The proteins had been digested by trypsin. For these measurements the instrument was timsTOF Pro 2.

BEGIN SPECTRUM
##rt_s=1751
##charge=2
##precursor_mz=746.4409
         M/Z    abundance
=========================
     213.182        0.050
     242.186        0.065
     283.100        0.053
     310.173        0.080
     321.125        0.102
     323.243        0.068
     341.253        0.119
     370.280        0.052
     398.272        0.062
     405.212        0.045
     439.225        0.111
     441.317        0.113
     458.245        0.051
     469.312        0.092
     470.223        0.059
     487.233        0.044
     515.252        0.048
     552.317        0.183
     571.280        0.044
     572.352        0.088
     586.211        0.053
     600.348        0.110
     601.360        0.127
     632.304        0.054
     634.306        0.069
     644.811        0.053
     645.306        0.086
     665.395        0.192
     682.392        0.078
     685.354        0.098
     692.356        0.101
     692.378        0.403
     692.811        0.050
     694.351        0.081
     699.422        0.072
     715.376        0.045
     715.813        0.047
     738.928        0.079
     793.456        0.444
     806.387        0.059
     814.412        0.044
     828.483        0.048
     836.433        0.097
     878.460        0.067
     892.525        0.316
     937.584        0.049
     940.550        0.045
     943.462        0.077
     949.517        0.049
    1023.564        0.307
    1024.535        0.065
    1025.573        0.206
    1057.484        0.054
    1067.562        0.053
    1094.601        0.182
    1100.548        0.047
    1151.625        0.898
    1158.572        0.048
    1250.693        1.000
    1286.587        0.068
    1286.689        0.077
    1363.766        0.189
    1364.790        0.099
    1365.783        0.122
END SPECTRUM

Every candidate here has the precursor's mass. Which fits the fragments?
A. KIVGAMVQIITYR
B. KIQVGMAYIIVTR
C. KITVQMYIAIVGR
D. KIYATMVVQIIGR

Pick A, KIVGAMVQIITYR.

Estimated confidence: 99%
Ion assignments:
| m/z | ion |
|---|---|
| 242.186 | b2 |
| 323.243 | b3-H2O |
| 341.253 | b3 |
| 370.280 | a4 |
| 398.272 | b4 |
| 439.225 | y3 |
| 441.317 | a5 |
| 469.312 | b5 |
| 552.317 | y4 |
| 600.348 | b6 |
| 665.395 | y5 |
| 682.392 | y12 2+ |
| 699.422 | b7 |
| 793.456 | y6 |
| 892.525 | y7 |
| 940.550 | b9 |
| 1023.564 | y8 |
| 1094.601 | y9 |
| 1151.625 | y10 |
| 1250.693 | y11 |
| 1363.766 | y12 |